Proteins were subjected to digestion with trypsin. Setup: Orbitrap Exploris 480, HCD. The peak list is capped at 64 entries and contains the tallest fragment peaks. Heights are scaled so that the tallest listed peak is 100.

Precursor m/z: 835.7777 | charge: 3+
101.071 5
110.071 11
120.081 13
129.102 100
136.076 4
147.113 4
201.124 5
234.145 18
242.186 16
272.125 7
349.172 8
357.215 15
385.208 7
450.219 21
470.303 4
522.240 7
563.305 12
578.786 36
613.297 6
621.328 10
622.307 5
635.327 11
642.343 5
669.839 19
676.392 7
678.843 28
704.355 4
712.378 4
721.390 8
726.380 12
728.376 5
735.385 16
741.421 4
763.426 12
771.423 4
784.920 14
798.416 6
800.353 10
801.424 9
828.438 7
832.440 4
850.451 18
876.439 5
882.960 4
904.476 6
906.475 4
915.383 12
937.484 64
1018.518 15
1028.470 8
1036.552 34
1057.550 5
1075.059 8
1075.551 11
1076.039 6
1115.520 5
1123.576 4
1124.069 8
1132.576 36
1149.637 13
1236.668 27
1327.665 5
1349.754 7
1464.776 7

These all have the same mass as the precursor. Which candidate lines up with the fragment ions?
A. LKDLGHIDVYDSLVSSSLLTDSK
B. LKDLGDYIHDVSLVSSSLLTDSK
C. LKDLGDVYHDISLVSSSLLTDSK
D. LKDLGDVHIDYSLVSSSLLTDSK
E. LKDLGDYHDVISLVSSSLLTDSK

Result: C, LKDLGDVYHDISLVSSSLLTDSK. Matches (b and y ions) = 23 for A, 24 for B, 31 for C, 26 for D and 26 for E.

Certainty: 99%
Explained peaks: 110.071 is immonium H, 129.102 is y1-H2O+, 136.076 is immonium Y, 147.113 is y1+, 201.124 is int. IS, 234.145 is y2+, 242.186 is b2+, 272.125 is int. GDV, 349.172 is y3+, 357.215 is b3+, 385.208 is int. LGDV, 450.219 is y4+, 470.303 is b4+, 563.305 is y5+, 578.786 is b10++, 635.327 is b11++, 642.343 is b6+, 669.839 is b12-H2O++, 676.392 is y6+, 678.843 is b12++, 726.380 is b13-H2O++, 735.385 is b13++, 741.421 is b7+, 763.426 is y7+, 784.920 is b14++, 801.424 is y15++, 828.438 is b15++, 832.440 is y8-H2O+, 850.451 is y8+, 882.960 is y16++, 904.476 is b8+, 937.484 is y9+, 1018.518 is y19++, 1036.552 is y10+, 1075.059 is y20++, 1132.576 is y21++, 1149.637 is y11+, 1236.668 is y12+, 1349.754 is y13+, 1464.776 is y14+